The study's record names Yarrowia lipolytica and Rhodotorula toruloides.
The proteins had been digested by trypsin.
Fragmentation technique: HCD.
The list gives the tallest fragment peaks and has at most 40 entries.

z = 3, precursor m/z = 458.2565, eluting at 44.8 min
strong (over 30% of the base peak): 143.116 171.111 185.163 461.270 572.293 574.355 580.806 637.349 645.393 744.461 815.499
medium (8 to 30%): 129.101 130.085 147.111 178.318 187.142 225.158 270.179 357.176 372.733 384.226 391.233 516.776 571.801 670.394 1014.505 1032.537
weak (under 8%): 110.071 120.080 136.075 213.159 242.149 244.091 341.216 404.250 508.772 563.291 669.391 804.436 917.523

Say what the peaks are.
147.111 is y1 +K, 391.233 is y3 +PF, 804.436 is y6 +QRE, 917.523 is y7 +L, 1032.537 is y8 +D, 516.776 is y8^2, 580.806 is y9^2 +Q, 637.349 is y10^2 +L, 213.159 is b2 +VL, 341.216 is b3 +Q, 129.101 is y1-18, 130.085 is y1-17, 571.801 is y9-18^2, 572.293 is y9-17^2, 185.163 is a2, 357.176 is internal-LQD, 120.080 is F immonium

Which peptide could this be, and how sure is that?
VLQDLQREPFK, 99%

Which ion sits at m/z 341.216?
The ion observed at m/z 341.216 is b3. It represents the first 3 residues (VLQ), charge 1+.

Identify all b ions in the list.
b2 and b3.